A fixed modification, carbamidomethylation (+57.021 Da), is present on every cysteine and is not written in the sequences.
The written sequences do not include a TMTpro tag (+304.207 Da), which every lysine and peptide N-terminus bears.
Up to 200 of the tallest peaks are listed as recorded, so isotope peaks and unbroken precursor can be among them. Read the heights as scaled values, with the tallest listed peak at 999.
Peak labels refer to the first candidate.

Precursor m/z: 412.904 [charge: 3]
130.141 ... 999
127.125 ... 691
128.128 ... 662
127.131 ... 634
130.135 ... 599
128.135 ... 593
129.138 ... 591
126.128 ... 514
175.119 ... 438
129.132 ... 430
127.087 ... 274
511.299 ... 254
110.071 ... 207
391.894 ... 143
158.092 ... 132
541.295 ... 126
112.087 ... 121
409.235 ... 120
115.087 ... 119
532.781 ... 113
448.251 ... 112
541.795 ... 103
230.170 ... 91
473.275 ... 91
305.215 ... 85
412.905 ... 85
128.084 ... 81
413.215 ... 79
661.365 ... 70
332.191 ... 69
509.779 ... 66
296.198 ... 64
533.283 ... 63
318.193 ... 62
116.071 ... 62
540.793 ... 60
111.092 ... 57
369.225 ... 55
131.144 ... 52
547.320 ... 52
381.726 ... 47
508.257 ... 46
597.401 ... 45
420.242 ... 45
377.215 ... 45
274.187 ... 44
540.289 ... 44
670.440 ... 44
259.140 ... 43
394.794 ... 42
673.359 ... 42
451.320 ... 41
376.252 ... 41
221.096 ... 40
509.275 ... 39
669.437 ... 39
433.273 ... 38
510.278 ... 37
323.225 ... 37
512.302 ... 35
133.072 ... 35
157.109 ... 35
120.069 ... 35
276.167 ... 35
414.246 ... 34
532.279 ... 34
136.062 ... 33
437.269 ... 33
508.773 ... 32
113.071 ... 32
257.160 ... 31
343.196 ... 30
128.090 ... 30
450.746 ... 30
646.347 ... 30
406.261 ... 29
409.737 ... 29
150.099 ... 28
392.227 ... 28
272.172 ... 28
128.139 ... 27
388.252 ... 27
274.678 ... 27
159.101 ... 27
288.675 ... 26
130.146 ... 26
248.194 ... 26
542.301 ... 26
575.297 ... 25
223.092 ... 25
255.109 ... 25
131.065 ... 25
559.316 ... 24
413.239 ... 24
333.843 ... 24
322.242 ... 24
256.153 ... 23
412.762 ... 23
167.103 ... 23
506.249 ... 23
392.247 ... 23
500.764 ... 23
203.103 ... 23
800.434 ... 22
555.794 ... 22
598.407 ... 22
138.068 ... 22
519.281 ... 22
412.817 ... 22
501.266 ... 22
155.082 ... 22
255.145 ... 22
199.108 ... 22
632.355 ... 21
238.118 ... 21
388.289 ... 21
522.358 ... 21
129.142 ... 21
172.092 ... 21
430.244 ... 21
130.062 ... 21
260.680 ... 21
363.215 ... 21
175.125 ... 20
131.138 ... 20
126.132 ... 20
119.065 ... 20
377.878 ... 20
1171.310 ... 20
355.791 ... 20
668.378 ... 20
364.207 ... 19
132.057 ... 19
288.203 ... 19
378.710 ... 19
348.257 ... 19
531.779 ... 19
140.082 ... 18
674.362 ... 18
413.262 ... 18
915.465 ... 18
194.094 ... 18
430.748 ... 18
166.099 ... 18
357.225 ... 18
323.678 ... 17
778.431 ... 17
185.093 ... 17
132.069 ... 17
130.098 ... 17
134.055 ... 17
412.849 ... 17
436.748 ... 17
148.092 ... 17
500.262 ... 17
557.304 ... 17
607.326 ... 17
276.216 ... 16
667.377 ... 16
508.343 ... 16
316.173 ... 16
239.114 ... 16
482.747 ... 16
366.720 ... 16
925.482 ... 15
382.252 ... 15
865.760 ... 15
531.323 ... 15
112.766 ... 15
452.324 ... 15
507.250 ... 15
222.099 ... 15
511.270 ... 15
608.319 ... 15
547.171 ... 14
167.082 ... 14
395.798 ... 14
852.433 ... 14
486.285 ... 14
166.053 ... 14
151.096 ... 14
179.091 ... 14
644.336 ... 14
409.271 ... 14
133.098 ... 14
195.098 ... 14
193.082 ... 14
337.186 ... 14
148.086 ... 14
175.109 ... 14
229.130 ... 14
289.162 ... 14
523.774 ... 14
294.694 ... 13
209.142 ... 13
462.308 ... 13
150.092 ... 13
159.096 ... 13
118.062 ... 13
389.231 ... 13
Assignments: 175.119 is y1 | 276.167 is y2 | 377.215 is y3 | 448.251 is y4 | 547.320 is y5 | 661.365 is y6 | 409.235 is y7++ | 420.242 is b1 | 288.675 is b2++ | 157.109 is y1-H2O | 158.092 is y1-NH3 | 259.140 is y2-NH3 | 430.244 is y4-H2O | 644.336 is y6-NH3 | 800.434 is y7-NH3 | 559.316 is b2-NH3 | 673.359 is b3-NH3 | 337.186 is b3-NH3++ | 392.247 is a1 | 412.905 is precursor+++ | 112.087 is imm(R-NH3) | 305.215 is intact tag | 126.128 is reporter ion | 126.132 is reporter ion | 127.125 is reporter ion | 127.131 is reporter ion | 128.128 is reporter ion | 128.135 is reporter ion | 128.139 is reporter ion | 129.132 is reporter ion | 129.138 is reporter ion | 129.142 is reporter ion | 130.135 is reporter ion | 130.141 is reporter ion | 130.146 is reporter ion | 131.138 is reporter ion | 131.144 is reporter ion | 159.096 is y1-NH3 isotope | 409.737 is y7++ isotope | 413.239 is precursor+++ isotope | 674.362 is b3-NH3 isotope
Call: DRNVATTR (prob. 99%)
Modified residues: only the fixed ones; Molecular formula: C44[13C]7H90N16[15N]2O17; Share of listed intensity explained: 59%; Bond coverage: 7 of 7; Taxon: Homo sapiens; Neutral mass: 1235.690 Da; Order taken from the database: none

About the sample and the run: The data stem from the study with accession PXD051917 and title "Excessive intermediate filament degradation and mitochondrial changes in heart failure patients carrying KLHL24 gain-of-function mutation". Taxonomy: Homo sapiens. The proteins had been digested by trypsin. Fragmentation: HCD; instrument: Orbitrap Exploris 480.